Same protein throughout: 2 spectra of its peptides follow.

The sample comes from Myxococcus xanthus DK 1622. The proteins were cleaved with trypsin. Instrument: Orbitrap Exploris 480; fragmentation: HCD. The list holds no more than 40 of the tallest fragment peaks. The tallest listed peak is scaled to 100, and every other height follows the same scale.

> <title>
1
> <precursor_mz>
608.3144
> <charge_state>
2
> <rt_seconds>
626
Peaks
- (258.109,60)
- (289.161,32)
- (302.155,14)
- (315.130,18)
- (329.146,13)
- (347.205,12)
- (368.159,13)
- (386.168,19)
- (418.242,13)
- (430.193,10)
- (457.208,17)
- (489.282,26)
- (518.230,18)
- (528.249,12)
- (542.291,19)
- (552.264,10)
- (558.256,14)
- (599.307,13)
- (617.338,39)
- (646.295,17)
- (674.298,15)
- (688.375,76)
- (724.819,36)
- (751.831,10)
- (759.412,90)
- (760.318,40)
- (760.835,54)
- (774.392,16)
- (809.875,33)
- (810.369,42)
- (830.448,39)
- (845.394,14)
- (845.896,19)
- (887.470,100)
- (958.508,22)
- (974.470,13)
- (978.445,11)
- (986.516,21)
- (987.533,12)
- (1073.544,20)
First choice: AADAGAAAQAATAR
Probability correct: 0.90
Assignments: {"258.11": "b3", "315.13": "int. ADAG", "329.15": "b4", "347.21": "y3", "368.16": "b5-H2O", "386.17": "b5", "418.24": "y4", "457.21": "b6", "489.28": "y5", "599.31": "precursor-H2O++", "617.34": "y6", "688.38": "y7", "759.41": "y8", "830.45": "y9", "887.47": "y10", "958.51": "y11", "1073.54": "y12"}

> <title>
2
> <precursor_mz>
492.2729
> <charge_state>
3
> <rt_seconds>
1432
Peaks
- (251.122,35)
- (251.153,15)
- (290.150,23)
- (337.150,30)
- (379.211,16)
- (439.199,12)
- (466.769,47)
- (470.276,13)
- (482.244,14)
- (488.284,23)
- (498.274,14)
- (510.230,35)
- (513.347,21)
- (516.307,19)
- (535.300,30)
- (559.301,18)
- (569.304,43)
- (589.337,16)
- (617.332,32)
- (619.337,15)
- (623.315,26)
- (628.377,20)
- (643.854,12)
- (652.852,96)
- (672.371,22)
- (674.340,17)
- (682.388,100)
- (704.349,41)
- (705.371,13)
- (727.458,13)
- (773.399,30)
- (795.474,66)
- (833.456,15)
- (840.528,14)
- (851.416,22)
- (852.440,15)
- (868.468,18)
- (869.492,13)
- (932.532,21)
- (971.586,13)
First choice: GLASDVHIIAERPP
Probability correct: 0.99
Assignments: {"251.15": "int. HI", "466.77": "y8++", "516.31": "y9++", "569.30": "y5", "617.33": "y11++", "652.85": "y12++", "682.39": "y6", "795.47": "y7", "932.53": "y8"}

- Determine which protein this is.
  Twitching motility protein (MXAN_6705, Q1CXQ1).

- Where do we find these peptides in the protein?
  AADAGAAAQAATAR (99-112), GLASDVHIIAERPP (205-218).

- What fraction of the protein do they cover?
  5% (28 of 574 residues).